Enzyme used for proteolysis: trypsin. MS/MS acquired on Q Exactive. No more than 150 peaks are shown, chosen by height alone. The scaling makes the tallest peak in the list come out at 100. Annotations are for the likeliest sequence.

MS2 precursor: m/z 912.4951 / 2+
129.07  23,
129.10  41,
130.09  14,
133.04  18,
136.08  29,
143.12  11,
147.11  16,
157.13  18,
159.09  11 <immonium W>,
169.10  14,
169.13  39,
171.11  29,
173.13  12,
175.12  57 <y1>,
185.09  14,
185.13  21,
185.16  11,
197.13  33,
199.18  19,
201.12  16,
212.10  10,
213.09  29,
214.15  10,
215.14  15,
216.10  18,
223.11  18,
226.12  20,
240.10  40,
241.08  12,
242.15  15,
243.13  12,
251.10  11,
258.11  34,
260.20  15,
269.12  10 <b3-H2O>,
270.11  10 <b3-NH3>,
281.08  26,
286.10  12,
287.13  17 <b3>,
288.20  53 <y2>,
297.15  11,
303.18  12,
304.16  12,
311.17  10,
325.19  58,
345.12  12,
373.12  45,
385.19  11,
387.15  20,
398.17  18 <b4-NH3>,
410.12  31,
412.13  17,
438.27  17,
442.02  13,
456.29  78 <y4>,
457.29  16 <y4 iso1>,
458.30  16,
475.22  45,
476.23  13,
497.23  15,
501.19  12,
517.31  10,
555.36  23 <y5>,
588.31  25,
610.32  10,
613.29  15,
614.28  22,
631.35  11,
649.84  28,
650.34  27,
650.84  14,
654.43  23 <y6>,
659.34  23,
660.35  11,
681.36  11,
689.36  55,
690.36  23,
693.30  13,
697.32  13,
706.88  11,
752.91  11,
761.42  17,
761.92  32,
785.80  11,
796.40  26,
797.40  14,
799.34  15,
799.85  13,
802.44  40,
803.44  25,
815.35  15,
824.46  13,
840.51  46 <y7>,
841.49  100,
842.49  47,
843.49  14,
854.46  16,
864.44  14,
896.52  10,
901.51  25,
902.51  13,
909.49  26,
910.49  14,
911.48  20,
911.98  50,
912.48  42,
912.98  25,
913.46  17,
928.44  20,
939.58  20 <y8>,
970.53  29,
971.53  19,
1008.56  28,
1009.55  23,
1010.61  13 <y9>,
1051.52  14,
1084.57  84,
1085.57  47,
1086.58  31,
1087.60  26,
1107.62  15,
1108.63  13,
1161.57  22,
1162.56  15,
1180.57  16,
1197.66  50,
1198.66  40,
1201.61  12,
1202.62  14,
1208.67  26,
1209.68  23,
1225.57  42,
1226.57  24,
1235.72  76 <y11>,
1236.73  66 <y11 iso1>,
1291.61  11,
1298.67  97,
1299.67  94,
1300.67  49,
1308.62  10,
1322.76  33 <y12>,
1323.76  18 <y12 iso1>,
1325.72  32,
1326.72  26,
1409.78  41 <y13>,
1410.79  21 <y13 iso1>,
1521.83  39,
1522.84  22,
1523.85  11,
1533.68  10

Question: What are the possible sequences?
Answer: ASQQSSPQAVWVVPALR
P(correct): 0.99